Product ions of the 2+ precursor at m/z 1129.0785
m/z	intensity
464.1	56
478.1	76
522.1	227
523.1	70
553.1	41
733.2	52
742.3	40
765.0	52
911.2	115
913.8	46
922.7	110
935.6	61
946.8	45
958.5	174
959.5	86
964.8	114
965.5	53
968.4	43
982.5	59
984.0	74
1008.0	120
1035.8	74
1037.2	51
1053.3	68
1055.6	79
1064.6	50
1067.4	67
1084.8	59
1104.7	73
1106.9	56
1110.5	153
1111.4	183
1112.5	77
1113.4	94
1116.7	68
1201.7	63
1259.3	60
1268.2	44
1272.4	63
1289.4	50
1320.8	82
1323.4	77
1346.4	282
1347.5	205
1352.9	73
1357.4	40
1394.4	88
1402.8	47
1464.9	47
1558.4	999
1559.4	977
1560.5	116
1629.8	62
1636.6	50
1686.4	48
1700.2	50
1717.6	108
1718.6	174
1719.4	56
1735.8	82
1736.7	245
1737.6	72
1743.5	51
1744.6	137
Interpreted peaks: y_14 (1558.4), y_14 iso1 (1559.4), y_12 (1346.4), y_4 (522.1), y_12 iso1 (1347.5), y_18^2+ (958.5), b_17-NH3 (1718.6), y_19^2+ (1008.0), b_9 (911.2), y_17^2+ (922.7), b_17-H2O (1717.6), b_17 (1735.8), y_4 iso1 (523.1), b_13-NH3 (1272.4), b_17-NH3 iso1 (1719.4), b_16 (1636.6), y_20^2+ (1064.6), b_13 (1289.4), y_8 (968.4), b_6-H2O (553.1)
Sequence: ELVATGKPDSFSGSFLVPSYR (prob. 99%)
Modifications: none
Formula: C103H157N25O32
Calculated monoisotopic mass: 2256.1426 Da
Explained intensity: 55%
Bonds covered: 9 of 20
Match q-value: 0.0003
Protein: 33 kDa subunit of oxygen evolving system of photosystem II (KP509_13G017600, A0A8T2TH01)
Organism: Ceratopteris richardii
Neutral mass: 2256.142 Da
Residues the ladder does not order: T5-K7, P8-D9, S10-G13, S14-L16, P18-R21

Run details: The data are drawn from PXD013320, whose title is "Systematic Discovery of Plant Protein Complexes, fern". The sample was taken from Ceratopteris richardii. Proteins were cut into peptides with trypsin. Instrument for these spectra: Orbitrap Fusion. Fragment m/z values are accurate only to about 0.5.